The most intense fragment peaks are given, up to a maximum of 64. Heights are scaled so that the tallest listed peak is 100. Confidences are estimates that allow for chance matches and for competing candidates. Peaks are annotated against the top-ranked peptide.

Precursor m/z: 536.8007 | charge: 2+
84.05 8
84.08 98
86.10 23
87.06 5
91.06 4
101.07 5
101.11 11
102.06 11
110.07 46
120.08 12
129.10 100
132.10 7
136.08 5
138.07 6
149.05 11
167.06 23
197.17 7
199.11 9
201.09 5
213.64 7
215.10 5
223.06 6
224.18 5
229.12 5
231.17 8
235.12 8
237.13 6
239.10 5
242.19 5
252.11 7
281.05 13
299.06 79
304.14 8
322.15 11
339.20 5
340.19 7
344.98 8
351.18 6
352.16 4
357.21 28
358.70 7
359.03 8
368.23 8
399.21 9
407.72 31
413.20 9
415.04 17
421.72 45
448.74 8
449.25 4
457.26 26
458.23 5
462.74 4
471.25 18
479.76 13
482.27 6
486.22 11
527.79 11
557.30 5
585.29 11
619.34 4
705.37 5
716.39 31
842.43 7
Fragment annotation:
* 132.10 = y1
* 231.17 = y2
* 368.23 = y3
* 482.27 = y4
* 619.34 = y5
* 716.39 = y6
* 358.70 = y6^2
* 242.19 = b2
* 357.21 = b3
* 705.37 = b6
* 842.43 = b7
* 421.72 = b7^2
* 471.25 = b8^2
* 224.18 = b2-H2O
* 339.20 = b3-H2O
* 340.19 = b3-NH3
* 413.20 = b7-NH3^2
* 462.74 = b8-NH3^2
* 101.11 = a1
* 527.79 = precursor-H2O^2
* 351.18 = NHV internal
* 486.22 = PHNH internal
* 585.29 = PHNHV internal
* 84.08 = K-NH3 immonium
* 86.10 = L/I immonium
* 87.06 = N immonium
* 110.07 = H immonium
Best match: KLDPHNHVL
Chance of being right: 99%
Other possibilities: -
Modified residues: none
Elemental formula: C48H77N15O13
Calculated monoisotopic mass: 1071.5825 Da
Precursor mass error: +4.0 ppm
Intensity explained: 46%
Bonds covered: 7 of 8
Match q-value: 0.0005
Protein match: Stress-induced-phosphoprotein 1 (STIP1, P31948)
Protein positions: 32-40
Protein's organism: Homo sapiens
Precursor neutral mass: 1071.587 Da
Order not shown by the fragments: K1-L2

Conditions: Source organism: Homo sapiens. HLA-I complexes immunoprecipitated with cross-linked W6/32 antibody from 10^8 cells, C18 desalting, iRT spike-in; Easy-nLC 1200 with 450 mm C18 column, 120 min gradient, Q Exactive HF-X, DDA Top20 and DIA. Sample details: strain: HAP1; material: cultured cells; extract: HLA class I immunopeptides (W6/32 immunoprecipitation). Enzyme: none (no digestion step). Dissociation method: HCD.